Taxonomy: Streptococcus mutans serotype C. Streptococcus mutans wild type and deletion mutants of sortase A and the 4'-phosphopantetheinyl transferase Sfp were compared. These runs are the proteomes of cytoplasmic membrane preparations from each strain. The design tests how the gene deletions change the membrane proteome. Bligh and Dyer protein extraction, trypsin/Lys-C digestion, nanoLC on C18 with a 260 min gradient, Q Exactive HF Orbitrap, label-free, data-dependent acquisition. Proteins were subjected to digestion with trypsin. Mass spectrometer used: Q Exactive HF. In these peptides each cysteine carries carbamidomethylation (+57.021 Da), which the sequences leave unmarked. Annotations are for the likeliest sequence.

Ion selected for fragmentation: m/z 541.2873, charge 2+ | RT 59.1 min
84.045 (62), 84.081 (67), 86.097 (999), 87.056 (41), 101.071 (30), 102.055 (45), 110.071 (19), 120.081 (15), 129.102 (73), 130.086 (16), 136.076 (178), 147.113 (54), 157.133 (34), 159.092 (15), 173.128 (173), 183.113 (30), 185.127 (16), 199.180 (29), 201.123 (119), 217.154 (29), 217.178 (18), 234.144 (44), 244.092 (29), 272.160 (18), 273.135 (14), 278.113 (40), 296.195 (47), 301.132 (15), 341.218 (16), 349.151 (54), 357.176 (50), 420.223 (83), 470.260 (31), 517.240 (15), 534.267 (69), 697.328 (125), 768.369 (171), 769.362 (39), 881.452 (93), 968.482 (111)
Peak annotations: 84.081 [immonium K-NH3], 86.097 [immonium L/I], 87.056 [immonium N], 129.102 [y1-H2O], 130.086 [y1-NH3], 136.076 [immonium Y], 147.113 [y1], 157.133 [internal IA-CO], 159.092 [immonium W], 173.128 [a2], 183.113 [b2-H2O], 185.127 [internal IA], 201.123 [b2], 234.144 [y2], 272.160 [internal SIA], 273.135 [internal NW-CO], 278.113 [internal YN], 296.195 [b3-H2O], 301.132 [internal NW], 349.151 [internal AYN], 420.223 [y3], 517.240 [y4-NH3], 534.267 [y4], 697.328 [y5], 768.369 [y6], 881.452 [y7], 968.482 [y8]
Interpretation: ISIAYNWSK (0.99)
PTMs: none
Elemental formula: C51H76N12O14
Explained intensity: 87%
Backbone bonds with an ion: 8 of 8
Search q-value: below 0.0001
Measured neutral mass: 1080.560 Da
Order not fixed by the main ion series: none